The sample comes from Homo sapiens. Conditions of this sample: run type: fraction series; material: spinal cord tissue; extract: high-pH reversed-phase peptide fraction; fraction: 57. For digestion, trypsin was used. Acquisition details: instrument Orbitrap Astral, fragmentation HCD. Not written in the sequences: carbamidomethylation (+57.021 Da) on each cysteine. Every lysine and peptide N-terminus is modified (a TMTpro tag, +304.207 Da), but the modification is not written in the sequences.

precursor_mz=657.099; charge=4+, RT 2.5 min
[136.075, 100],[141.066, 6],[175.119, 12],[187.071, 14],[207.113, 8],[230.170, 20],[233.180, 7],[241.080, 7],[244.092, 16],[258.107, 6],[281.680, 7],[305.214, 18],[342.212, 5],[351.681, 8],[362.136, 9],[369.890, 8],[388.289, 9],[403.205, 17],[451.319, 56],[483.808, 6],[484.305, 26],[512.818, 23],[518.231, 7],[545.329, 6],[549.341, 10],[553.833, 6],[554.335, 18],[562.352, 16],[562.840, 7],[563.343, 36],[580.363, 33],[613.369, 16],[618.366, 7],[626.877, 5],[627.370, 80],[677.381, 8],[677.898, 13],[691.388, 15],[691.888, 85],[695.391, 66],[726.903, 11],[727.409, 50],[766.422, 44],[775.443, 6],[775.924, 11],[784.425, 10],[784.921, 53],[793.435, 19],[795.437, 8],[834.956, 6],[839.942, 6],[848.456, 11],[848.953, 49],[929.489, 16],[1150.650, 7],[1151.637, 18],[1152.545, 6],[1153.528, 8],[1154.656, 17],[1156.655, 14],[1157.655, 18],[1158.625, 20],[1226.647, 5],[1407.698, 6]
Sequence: KTEGTQEADQYADEK [99%]
Mods: only the fixed ones
Formula: C94[13C]21H184N22[15N]6O40
Cleavages seen: 12 of 14
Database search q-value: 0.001
From protein: A-kinase anchor protein 12 (AKAP12, Q02952)
Protein positions: 1260-1274
Organism: Homo sapiens
Termini: one end was not made by the enzyme
Ion assignments:
[136.075, 100] imm(Y),[141.066, 6] ?,[175.119, 12] ?,[187.071, 14] int(EG),[207.113, 8] ?,[230.170, 20] ?,[233.180, 7] ?,[241.080, 7] ?,[244.092, 16] int(DQ),[258.107, 6] int(QE),[281.680, 7] y2-H2O^2+,[305.214, 18] intact tag,[342.212, 5] ?,[351.681, 8] ?,[362.136, 9] ?,[369.890, 8] ?,[388.289, 9] ?,[403.205, 17] ?,[451.319, 56] y1,[483.808, 6] ?,[484.305, 26] b3^2+,[512.818, 23] b4^2+,[518.231, 7] ?,[545.329, 6] ?,[549.341, 10] ?,[553.833, 6] ?,[554.335, 18] b5-H2O^2+,[562.352, 16] y2-H2O,[562.840, 7] ?,[563.343, 36] b5^2+,[580.363, 33] y2,[613.369, 16] ?,[618.366, 7] b6-H2O^2+,[626.877, 5] ?,[627.370, 80] b6^2+,[677.381, 8] y3-H2O,[677.898, 13] ?,[691.388, 15] ?,[691.888, 85] b7^2+,[695.391, 66] y3,[726.903, 11] ?,[727.409, 50] b8^2+,[766.422, 44] y4,[775.443, 6] ?,[775.924, 11] b9-H2O^2+,[784.425, 10] ?,[784.921, 53] b9^2+,[793.435, 19] ?,[795.437, 8] ?,[834.956, 6] ?,[839.942, 6] b10-H2O^2+,[848.456, 11] ?,[848.953, 49] b10^2+,[929.489, 16] y5,[1150.650, 7] ?,[1151.637, 18] ?,[1152.545, 6] ?,[1153.528, 8] ?,[1154.656, 17] ?,[1156.655, 14] ?,[1157.655, 18] ?,[1158.625, 20] ?,[1226.647, 5] ?,[1407.698, 6] ?